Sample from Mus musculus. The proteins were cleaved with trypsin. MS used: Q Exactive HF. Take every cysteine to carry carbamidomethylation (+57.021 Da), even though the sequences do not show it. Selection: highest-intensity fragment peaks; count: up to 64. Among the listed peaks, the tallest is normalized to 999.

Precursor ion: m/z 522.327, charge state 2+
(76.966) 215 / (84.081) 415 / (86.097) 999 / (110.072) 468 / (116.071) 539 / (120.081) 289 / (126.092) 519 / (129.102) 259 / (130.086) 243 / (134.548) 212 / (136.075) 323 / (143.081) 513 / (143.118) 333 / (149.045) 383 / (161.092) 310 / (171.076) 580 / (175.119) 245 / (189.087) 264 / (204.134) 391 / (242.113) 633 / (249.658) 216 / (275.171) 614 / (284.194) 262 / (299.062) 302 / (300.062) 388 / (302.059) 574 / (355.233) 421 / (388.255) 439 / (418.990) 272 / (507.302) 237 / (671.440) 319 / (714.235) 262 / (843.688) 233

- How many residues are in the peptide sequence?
  A total of 10 residues.

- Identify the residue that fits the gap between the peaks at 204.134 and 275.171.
  Delta = 71.037; match: alanine (A) (residue mass 71.037).

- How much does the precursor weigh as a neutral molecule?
  1042.639 Da, the result of (m/z minus 1.00728) times 2.

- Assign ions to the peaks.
  immonium K-NH3 = 84.08, immonium L/I = 86.10, immonium K(ac)-NH3 = 126.09, y1-H2O = 129.10, y1-NH3 = 130.09, immonium K(ac) = 143.12, a2 = 161.09, b2-H2O = 171.08, b2 = 189.09, y2 = 204.13, b3-H2O = 242.11, y3 = 275.17, ALK(+42.01) internal = 355.23, y4 = 388.26, y6 = 671.44

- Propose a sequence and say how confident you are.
  STALK(+42.01)ILAGK
Reliability: confident, 99%
Lower-ranked matches: none found

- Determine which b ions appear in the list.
  b2.

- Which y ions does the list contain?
  y2, y3, y4 and y6.

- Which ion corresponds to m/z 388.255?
  At m/z 388.255 the ion is y4, which denotes the last 4 residues (LAGK), charge 1+.

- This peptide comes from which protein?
  ATP-binding cassette sub-family E member 1 (Abce1, P61222), residues 117 to 126.